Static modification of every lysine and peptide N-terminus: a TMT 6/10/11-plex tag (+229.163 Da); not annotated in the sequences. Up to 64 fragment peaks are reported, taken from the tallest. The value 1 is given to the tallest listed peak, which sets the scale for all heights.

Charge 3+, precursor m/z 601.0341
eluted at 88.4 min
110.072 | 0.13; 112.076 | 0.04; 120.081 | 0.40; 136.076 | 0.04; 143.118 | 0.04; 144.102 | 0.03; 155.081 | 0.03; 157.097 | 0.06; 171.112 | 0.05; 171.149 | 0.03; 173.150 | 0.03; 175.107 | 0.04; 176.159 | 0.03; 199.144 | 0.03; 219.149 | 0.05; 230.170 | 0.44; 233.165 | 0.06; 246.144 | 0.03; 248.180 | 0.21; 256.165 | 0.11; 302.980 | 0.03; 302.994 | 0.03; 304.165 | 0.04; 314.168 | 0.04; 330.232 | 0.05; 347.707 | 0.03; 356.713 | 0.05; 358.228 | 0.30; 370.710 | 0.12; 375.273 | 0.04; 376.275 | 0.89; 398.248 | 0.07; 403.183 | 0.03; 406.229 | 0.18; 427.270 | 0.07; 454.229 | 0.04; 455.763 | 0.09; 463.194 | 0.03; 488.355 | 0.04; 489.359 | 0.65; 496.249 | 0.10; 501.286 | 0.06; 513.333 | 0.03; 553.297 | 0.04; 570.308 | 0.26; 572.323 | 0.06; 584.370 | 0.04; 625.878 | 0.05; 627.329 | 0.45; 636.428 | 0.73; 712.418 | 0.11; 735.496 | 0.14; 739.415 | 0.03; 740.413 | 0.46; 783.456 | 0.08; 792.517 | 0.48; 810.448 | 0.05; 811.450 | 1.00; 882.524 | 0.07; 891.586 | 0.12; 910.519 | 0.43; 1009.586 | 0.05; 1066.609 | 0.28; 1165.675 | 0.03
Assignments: 376.275: y1, 489.359: y2, 636.428: y3, 735.496: y4, 792.517: y5, 891.586: y6, 358.228: b1, 570.308: b3, 627.329: b4, 740.413: b5, 811.450: b6, 910.519: b7, 1009.586: b8, 1066.609: b9, 1165.675: b10, 330.232: a1, 712.418: a5, 783.456: a6, 882.524: a7, 143.118: internal GI-28, 157.097: internal VG, 171.112: internal GI, 171.149: internal VV-28, 199.144: internal VV, 256.165: internal VVG, 304.165: internal GVF, 454.229: internal PDGIA, 553.297: internal PDGIAV, 120.081: immonium F, 230.170: whole tag
Suggested sequence: QPDGIAVVGVFLK
Estimated confidence: 50%
Not ruled out: QPDGLAVVGVFLK 50%
I/L variants: identical fragment masses.

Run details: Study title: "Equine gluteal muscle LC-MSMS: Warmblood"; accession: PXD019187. Sample organism: Equus caballus. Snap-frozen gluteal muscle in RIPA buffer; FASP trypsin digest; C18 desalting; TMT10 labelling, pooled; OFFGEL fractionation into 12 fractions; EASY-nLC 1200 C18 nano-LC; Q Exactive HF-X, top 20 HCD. Sample details: strain: Warmblood; material: gluteus medius muscle; mixed groups: myofibrillar myopathy and control horses in one TMT10 set; extract: RIPA buffer protein extract, tryptic peptides. Digested with trypsin.